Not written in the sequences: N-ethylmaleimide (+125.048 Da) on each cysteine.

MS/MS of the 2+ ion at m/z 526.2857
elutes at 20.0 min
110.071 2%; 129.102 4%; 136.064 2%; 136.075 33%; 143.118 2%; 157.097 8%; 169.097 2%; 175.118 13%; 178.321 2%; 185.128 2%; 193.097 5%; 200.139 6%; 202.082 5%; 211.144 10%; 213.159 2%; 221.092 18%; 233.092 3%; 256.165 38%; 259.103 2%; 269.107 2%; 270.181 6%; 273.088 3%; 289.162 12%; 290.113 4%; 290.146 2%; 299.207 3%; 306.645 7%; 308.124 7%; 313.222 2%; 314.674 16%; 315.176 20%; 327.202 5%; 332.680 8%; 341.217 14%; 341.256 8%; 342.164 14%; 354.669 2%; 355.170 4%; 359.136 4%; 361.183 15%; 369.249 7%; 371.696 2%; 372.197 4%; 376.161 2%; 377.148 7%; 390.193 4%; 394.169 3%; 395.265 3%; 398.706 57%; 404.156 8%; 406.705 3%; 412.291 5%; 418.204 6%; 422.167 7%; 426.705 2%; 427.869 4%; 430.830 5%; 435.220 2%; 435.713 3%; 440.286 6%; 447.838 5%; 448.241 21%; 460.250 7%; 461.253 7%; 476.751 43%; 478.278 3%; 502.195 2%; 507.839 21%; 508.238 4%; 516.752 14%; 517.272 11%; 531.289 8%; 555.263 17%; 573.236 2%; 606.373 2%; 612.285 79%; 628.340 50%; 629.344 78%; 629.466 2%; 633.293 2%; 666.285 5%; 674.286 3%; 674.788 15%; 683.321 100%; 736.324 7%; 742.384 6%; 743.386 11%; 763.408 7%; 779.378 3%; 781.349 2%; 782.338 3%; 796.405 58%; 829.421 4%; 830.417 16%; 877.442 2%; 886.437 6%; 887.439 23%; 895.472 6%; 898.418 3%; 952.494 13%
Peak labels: 110.07 -> imm. H, 129.10 -> a_2, 157.10 -> b_2, 175.12 -> y_1, 185.13 -> internal LA, 213.16 -> internal VL, 256.17 -> b_3, 270.18 -> internal GVL, 289.16 -> y_2, 306.65 -> y_5^2+, 341.22 -> internal GVLA, 341.26 -> a_4, 342.16 -> y_6^2+, 369.25 -> b_4, 390.19 -> y_7-17^2+, 398.71 -> y_7^2+, 412.29 -> a_5, 418.20 -> y_3, 440.29 -> b_5, 448.24 -> y_8^2+, 476.75 -> y_9^2+, 555.26 -> y_4, 612.29 -> y_5, 683.32 -> y_6, 763.41 -> b_8, 779.38 -> y_7-17, 796.41 -> y_7, 895.47 -> y_8, 952.49 -> y_9
Match: VGVLAGHENR 0.99
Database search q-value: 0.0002
Order not fixed by the main ion series: none
Likely interfering peptide: YGSNPAVADR, charge 2, m/z 525.25; its peaks: 221.09 -> b_2, 290.15 -> y_2, 308.12 -> b_3, 361.18 -> y_3, 422.17 -> b_4, 460.25 -> y_4, 531.29 -> y_5, 628.34 -> y_6, 742.38 -> y_7, 829.42 -> y_8, 886.44 -> y_9

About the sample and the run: The study covers Yarrowia lipolytica and Rhodotorula toruloides. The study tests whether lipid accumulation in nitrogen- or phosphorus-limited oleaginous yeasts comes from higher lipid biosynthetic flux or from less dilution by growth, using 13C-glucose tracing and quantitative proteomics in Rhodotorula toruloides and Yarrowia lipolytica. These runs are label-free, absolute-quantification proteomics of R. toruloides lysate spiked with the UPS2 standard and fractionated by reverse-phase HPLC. The sample: strain: IFO0880; material: cells; method: label-free data-dependent acquisition, Orbitrap Fusion Lumos. Cleaved with trypsin. MS/MS fragmentation: HCD.